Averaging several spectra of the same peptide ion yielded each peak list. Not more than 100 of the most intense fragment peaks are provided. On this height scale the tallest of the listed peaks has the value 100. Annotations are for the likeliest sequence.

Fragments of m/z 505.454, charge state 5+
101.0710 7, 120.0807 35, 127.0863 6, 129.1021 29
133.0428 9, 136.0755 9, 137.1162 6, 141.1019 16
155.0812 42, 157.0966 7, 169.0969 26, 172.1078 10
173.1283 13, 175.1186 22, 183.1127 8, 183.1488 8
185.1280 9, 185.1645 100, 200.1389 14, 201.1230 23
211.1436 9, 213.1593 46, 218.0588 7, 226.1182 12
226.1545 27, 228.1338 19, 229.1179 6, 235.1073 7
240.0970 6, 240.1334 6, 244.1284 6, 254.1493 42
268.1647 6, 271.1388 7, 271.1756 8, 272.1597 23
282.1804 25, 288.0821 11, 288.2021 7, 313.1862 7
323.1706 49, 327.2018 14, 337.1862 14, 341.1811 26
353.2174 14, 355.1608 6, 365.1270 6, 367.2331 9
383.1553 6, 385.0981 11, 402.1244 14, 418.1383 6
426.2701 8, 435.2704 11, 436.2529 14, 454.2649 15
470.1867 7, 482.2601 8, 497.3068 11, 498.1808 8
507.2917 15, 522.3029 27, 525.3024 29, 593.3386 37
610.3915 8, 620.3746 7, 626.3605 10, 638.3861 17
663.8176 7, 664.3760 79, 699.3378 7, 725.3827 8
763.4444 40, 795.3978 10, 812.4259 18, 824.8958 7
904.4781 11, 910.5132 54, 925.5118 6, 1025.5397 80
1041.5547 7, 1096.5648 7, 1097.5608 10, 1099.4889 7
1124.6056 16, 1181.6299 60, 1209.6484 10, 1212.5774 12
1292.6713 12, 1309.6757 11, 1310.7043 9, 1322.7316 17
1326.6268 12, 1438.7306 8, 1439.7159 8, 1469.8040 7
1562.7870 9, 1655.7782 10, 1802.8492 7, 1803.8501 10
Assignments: y1 175.1186, y2 288.2021, y3 435.2704, y4 522.3029, y5 593.3386, y6 664.3760, y7 763.4444, y8 910.5132, y9 1025.5397, y10 1124.6056, y11 1181.6299, y12 1309.6757, y13 1438.7306, y15 1655.7782, y16 1802.8492, y2-NH3 271.1756, y12-NH3 1292.6713, internal FGC(cam) 365.1270, internal C(cam)EQ 418.1383, immonium Q 101.0710, immonium F 120.0807, immonium C(cam) 133.0428, y13 M+1 1439.7159, y16 M+1 1803.8501
Putative IDs:
1) DK(+8)QDLIFGC(cam)EQGVDFVAASFIR	99%
Formula: C106[13C]6H171N27[15N]2O35S
Calculated mass: 2522.2355 Da
Stretches of unproven order: D1-I6, G8-C9

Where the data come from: Sample: Escherichia coli. Fragmentation by HCD.